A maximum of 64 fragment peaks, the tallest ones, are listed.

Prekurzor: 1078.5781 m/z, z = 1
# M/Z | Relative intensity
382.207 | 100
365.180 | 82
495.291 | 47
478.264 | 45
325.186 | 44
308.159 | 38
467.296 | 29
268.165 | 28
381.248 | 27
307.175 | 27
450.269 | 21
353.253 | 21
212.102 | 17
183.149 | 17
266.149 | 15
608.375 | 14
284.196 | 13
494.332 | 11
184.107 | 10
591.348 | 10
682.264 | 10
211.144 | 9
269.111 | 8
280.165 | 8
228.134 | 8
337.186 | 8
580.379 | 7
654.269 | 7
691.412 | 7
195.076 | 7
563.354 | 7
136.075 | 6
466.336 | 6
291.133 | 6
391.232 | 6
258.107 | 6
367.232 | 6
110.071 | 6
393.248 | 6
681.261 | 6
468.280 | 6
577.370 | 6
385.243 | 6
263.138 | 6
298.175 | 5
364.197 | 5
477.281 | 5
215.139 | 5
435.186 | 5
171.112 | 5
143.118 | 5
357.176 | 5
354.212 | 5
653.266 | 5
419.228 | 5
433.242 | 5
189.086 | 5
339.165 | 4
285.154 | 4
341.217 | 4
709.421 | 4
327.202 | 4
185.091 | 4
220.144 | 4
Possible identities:
1) NPIGILTTSY, probability 0.99
Formula: C49H79N11O16 | Matched intensity: 51% | Bond coverage: 7 of 9 | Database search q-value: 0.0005 | Source protein: Protein phosphatase PTC7 homolog (PPTC7, Q8NI37) | Precursor neutral mass: 1077.571 Da
Annotated peaks: 269.11 -> y2 +SY, 212.10 -> b2 +NP, 325.19 -> b3 +I, 382.21 -> b4 +G, 495.29 -> b5 +I, 608.38 -> b6 +L, 709.42 -> b7 +T, 477.28 -> b5-H2O, 478.26 -> b5-NH3, 591.35 -> b6-NH3, 691.41 -> b7-H2O, 184.11 -> a2, 354.21 -> a4, 467.30 -> a5, 580.38 -> a6, 268.17 -> int PIG, 284.20 -> int IGI, 381.25 -> int PIGI, 385.24 -> int GILT, 494.33 -> int PIGIL, 136.08 -> imm Y

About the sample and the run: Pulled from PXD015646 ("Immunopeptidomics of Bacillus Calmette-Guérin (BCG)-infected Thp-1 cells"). Experimental condition: organism: Homo sapiens infected with Mycobacterium bovis BCG; strain: THP-1; material: macrophage-like cells (PMA-differentiated); treatment: infection with BCG-GFP; extract: HLA class I-bound peptides (W6/32 immunoprecipitation); fraction: pooled even HPLC fractions. A protease was not used on the sample before the peptides were measured. The instrument in this experiment was Orbitrap Fusion Lumos.